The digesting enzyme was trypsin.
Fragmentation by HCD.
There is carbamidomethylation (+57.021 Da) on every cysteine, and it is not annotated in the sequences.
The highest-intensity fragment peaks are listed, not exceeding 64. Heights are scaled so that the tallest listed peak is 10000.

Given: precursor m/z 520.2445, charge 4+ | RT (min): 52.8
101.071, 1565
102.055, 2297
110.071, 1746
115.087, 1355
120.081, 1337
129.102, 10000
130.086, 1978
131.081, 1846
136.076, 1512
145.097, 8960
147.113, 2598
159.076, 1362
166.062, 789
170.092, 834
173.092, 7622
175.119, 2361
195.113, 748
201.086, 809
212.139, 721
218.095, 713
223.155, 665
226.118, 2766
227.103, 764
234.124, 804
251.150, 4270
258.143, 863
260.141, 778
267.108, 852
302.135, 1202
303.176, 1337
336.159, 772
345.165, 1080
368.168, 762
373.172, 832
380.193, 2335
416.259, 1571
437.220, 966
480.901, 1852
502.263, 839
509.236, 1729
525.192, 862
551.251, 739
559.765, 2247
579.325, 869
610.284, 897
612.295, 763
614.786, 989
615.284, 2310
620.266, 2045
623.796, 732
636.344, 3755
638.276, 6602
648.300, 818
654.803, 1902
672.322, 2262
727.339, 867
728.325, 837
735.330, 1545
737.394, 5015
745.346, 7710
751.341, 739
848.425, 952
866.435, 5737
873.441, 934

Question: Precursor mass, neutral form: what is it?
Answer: Applying (m/z − 1.00728) × 4 yields 2076.949 Da.

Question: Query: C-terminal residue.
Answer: Lysine, K.

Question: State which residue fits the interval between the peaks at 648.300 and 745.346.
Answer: The spacing comes out at 97.046. That corresponds to proline (P), residue mass 97.053.

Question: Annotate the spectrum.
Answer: 147.113 is y1 +K; 648.300 is y6; 745.346 is y7 +P; 873.441 is y8 +K; 437.220 is y8²⁺; 559.765 is y10²⁺ +NM; 623.796 is y11²⁺ +Q; 672.322 is y12²⁺ +P; 480.901 is y13³⁺ +P; 251.150 is b2 +LH; 380.193 is b3 +E; 509.236 is b4 +E; 638.276 is b5 +E; 735.330 is b6 +P; 368.168 is b6²⁺; 129.102 is y1-H2O; 130.086 is y1-NH3; 727.339 is y7-H2O; 728.325 is y7-NH3; 551.251 is y10-NH3²⁺; 614.786 is y11-H2O²⁺; 615.284 is y11-NH3²⁺; 620.266 is b5-H2O; 223.155 is a2; 610.284 is a5; 525.192 is HEEE internal; 101.071 is imm(Q); 102.055 is imm(E); 110.071 is imm(H)

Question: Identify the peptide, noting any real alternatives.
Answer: LHEEEPPQNMKPQSGNDK
ID confidence: almost certain